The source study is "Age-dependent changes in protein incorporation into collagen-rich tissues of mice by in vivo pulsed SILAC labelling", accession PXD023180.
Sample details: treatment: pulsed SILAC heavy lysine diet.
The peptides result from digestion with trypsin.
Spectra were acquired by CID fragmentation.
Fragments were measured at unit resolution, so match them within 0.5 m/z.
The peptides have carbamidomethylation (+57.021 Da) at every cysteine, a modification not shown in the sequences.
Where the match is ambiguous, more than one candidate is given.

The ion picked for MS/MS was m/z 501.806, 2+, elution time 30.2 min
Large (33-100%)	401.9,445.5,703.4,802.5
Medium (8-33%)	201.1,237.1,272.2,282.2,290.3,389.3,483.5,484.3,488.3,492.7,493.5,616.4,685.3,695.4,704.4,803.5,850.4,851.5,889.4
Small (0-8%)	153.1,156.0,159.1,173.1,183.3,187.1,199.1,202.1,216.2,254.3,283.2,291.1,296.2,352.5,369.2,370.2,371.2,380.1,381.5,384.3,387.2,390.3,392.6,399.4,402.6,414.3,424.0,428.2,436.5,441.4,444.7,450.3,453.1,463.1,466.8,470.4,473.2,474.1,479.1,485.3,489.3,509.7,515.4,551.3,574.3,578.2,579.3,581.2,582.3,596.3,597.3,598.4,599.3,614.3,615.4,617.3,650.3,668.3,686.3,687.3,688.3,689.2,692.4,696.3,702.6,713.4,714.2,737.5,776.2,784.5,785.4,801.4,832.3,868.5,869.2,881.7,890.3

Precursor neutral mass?
A neutral mass of 1001.597 Da follows from (m/z − 1.00728) × 2.

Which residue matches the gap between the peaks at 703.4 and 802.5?
They sit 99.1 apart, and that matches valine (V) (residue mass 99.1).

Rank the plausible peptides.
  LSVSQVVHK[Label:13C(6)]: very high

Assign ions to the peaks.
153.1 -> y1, 173.1 -> a2, 201.1 -> b2, 272.2 -> a3, 282.2 -> b3-H2O, 290.3 -> y2, 369.2 -> b4-H2O, 371.2 -> y3-H2O, 387.2 -> b4, 389.3 -> y3, 390.3 -> y3 isotope, 401.9 -> y7^2+, 445.5 -> y8^2+, 488.3 -> y4, 489.3 -> y4 isotope, 492.7 -> precursor-H2O^2+, 596.3 -> b6-H2O, 597.3 -> b6-NH3, 614.3 -> b6, 616.4 -> y5, 617.3 -> y5 isotope, 685.3 -> y6-H2O or a7, 695.4 -> b7-H2O, 703.4 -> y6, 704.4 -> y6 isotope, 713.4 -> b7, 714.2 -> b7 isotope, 784.5 -> y7-H2O, 802.5 -> y7, 803.5 -> y7 isotope, 850.4 -> b8, 851.5 -> b8 isotope, 889.4 -> y8, 890.3 -> y8 isotope

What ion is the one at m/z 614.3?
m/z 614.3, ion b6, the first 6 residues (LSVSQV), charge 1+.

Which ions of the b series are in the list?
b2, b4, b6, b7 and b8.

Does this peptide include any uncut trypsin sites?
No site was missed.